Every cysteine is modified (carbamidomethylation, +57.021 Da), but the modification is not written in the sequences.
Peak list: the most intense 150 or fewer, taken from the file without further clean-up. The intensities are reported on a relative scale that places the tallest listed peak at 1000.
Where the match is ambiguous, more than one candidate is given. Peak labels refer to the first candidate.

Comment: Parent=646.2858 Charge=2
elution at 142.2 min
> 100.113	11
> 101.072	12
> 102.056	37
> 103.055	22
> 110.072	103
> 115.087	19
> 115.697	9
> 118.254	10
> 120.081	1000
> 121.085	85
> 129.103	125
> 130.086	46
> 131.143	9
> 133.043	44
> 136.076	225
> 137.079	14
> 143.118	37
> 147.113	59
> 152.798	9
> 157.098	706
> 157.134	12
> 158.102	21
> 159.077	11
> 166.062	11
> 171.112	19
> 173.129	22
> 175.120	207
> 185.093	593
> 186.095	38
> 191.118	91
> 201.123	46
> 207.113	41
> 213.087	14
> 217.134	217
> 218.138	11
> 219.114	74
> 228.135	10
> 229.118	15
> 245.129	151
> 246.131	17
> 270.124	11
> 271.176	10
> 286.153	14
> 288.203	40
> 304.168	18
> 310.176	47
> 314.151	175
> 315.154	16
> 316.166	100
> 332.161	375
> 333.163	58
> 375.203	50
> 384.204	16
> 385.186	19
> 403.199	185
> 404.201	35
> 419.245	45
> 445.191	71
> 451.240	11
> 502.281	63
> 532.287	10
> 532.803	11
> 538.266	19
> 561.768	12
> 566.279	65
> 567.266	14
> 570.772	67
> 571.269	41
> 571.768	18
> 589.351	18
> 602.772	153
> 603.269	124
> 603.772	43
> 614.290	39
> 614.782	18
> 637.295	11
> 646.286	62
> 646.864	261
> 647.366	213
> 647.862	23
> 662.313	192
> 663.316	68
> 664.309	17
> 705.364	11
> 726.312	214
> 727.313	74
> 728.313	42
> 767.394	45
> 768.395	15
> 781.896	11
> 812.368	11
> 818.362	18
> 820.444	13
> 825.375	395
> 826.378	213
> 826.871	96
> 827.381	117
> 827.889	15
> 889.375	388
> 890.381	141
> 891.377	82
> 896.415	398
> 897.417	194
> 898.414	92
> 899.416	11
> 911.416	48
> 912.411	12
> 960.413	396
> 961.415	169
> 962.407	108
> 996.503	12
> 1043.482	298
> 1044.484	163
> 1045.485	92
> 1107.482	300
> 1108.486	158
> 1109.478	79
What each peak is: 120.081 is immonium F, 157.098 is a2, 185.093 is b2, 896.415 is y7-CH4SO, 960.413 is y7, 825.375 is y6-CH4SO, 889.375 is y6, 332.161 is b3, 1107.482 is y8, 1043.482 is y8-CH4SO, 136.076 is immonium Y, 217.134 is int PF-CO, 726.312 is y5, 826.378 is y6-CH4SO isotope, 175.120 is y1, 897.417 is y7-CH4SO isotope, 662.313 is y5-CH4SO, 403.199 is b4, 314.151 is b3-H2O, 961.415 is y7 isotope, 1044.484 is y8-CH4SO isotope, 1108.486 is y8 isotope, 602.772 is y9++, 245.129 is int PF, 890.381 is y6 isotope, 603.269 is y9++ isotope, 827.381 is y6-CH4SO 2nd isotope, 316.166 is int PFA, 1045.485 is y8-CH4SO 2nd isotope, 898.414 is y7-CH4SO 2nd isotope, 191.118 is int FA-CO, 121.085 is immonium F isotope, 891.377 is y6 2nd isotope, 219.114 is int FA, 727.313 is y5 isotope, 445.191 is y6++, 663.316 is y5-CH4SO isotope, 570.772 is y9-CH4SO++, 566.279 is y4, 502.281 is y4-CH4SO, 646.286 is parent++, 333.163 is b3 isotope, 375.203 is a4, 419.245 is y3, 133.043 is immonium C(cam), 603.772 is y9++ 2nd isotope, 728.313 is y5 2nd isotope, 571.269 is y9-CH4SO++ isotope, 288.203 is y2, 614.290 is parent-CH4SO++, 186.095 is b2 isotope, 404.201 is b4 isotope, 158.102 is a2 isotope, 385.186 is b4-H2O, 304.168 is a3, 571.768 is y9-CH4SO++ 2nd isotope, 246.131 is int PF isotope, 315.154 is b3-H2O isotope, 137.079 is immonium Y isotope, 218.138 is int PF-CO isotope, 899.416 is y7-CH4SO 3rd isotope, 271.176 is y2-NH3
Suggested sequence: SPFAYCM[Oxidation]MIR
Match confidence: 0.95
Intensity explained: 83% | Cleavages seen: 9 of 9 | Protein: Coatomer subunit gamma-1 (COPG1, Q9Y678) | Residues: 225-234 | Order not shown by the fragments: none

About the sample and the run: The sample derives from Homo sapiens. The sample: material: cells; extract: HLA class I bound peptides (immunoprecipitation); fraction: SCX fraction 3. Tandem mass spectra were obtained by HCD.